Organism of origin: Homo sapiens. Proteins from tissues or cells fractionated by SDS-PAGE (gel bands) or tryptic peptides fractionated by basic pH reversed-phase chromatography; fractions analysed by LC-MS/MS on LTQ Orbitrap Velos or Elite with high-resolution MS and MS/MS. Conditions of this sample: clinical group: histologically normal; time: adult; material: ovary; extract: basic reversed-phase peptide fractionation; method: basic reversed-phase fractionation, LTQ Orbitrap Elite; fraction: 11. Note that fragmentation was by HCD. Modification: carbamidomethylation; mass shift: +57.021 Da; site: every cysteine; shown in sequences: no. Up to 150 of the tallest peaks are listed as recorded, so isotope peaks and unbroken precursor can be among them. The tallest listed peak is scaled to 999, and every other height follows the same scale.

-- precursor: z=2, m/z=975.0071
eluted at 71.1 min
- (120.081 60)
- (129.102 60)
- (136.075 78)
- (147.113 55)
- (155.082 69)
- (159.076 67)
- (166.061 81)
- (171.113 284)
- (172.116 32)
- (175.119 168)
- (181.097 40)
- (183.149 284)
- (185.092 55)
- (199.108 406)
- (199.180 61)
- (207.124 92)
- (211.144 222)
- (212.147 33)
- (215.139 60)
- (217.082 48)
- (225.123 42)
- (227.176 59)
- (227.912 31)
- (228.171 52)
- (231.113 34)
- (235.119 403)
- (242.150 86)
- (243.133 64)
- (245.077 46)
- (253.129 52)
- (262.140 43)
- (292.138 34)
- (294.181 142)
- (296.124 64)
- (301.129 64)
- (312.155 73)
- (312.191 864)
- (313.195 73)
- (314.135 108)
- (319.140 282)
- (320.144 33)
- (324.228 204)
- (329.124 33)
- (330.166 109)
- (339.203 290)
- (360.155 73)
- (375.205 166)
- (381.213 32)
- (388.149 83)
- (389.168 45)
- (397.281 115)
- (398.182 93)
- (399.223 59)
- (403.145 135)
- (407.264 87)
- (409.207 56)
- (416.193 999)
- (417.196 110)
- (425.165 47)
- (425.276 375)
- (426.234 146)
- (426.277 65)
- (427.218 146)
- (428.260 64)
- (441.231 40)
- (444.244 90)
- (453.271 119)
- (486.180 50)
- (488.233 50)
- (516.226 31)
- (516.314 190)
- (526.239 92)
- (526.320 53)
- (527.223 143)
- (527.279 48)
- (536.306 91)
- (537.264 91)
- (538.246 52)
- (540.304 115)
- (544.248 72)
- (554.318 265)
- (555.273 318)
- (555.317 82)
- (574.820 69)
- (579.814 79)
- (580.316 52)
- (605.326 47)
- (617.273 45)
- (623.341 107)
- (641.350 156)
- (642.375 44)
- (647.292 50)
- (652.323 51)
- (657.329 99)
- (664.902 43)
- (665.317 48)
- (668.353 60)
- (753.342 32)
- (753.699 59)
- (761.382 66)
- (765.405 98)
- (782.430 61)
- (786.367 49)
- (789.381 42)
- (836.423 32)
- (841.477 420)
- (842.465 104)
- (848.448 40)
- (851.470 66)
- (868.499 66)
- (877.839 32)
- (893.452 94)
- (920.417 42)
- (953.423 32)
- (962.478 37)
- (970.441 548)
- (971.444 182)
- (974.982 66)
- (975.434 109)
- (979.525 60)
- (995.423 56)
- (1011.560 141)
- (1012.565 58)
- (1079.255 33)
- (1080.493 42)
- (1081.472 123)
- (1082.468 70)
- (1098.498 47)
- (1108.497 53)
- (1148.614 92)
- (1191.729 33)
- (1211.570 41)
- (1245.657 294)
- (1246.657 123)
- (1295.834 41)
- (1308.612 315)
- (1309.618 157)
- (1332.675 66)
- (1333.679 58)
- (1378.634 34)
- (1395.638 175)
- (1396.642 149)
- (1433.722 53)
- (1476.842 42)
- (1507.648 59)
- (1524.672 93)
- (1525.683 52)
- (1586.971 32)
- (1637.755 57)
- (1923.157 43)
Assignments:
- y2, 319.140
- y3, 416.193
- y4, 544.248
- y5, 657.329
- b2, 199.108
- b3, 312.191
- b4, 425.276
- b5, 554.318
- b6, 641.350
- y2-H2O, 301.129
- y3-H2O, 398.182
- y4-H2O, 526.239
- y4-NH3, 527.223
- b2-H2O, 181.097
- b3-H2O, 294.181
- b4-H2O, 407.264
- b5-H2O, 536.306
- b6-H2O, 623.341
- a2, 171.113
- a4, 397.281
- a5, 526.320
- internal-ESP-H2O, 296.124
- internal-LES-H2O, 312.155
- internal-ESP, 314.135
- internal-PIL, 324.228
- internal-LES, 330.166
- internal-PLQ, 339.203
- internal-SPLQ, 426.234
- internal-LESP, 427.218
- internal-PILE, 453.271
- internal-PILES, 540.304
- internal-PSELQ, 555.273
- Imm-Y, 136.075
- a2 M+1, 172.116
- b3 M+1, 313.195
- y2 M+1, 320.144
- y3 M+1, 417.196
- b4 M+1, 426.277
- b5 M+1, 555.317
Peptide candidates:
#1 TPILESPLQPSELQPHY - 99%
Mods: none
Calculated monoisotopic mass: 1947.9942 Da
Explained intensity: 43%
Bonds covered: 9 of 16
Source protein: Latent-transforming growth factor beta-binding protein 2 (LTBP2, Q14767)
Residues: 1702-1718
Species: Homo sapiens
Residues whose order the peaks leave open: T1-P2, P7-E12, H16-Y17